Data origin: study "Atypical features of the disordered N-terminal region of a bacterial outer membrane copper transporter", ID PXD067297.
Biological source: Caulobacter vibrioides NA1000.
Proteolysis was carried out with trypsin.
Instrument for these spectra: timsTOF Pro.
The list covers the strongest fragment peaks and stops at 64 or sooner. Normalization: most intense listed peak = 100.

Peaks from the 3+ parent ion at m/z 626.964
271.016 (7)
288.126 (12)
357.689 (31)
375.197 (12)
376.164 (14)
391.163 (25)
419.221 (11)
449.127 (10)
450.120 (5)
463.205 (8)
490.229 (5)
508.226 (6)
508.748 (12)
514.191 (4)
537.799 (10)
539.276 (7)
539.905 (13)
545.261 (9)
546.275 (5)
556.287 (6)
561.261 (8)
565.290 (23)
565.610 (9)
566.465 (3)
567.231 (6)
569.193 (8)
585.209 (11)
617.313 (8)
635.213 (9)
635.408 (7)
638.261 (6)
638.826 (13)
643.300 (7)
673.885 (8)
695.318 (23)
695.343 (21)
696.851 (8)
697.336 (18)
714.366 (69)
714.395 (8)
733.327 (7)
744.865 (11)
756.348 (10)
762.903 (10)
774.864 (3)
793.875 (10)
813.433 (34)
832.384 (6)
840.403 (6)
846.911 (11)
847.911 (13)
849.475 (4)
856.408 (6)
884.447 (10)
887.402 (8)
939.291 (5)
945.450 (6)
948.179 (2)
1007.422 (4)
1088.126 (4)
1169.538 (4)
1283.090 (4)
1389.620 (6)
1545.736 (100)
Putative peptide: DAFGVDSDMKVPAFSHR
Confidence: 0.99
Mods: none
Explained intensity: 44%
Cleavages seen: 8 of 16
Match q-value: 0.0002
Precursor neutral mass: 1877.870 Da
Peak assignments:
ion	m/z
y4	546.275
y5 +A	617.313
y6 +P	714.366
y6 2+	357.689
y7 +V	813.433
y12 2+	695.343
y13 2+ +V	744.865
y14 +G	1545.736
y15 2+ +F	846.911
b4	391.163
b5 +V	490.229
y6-NH3	697.336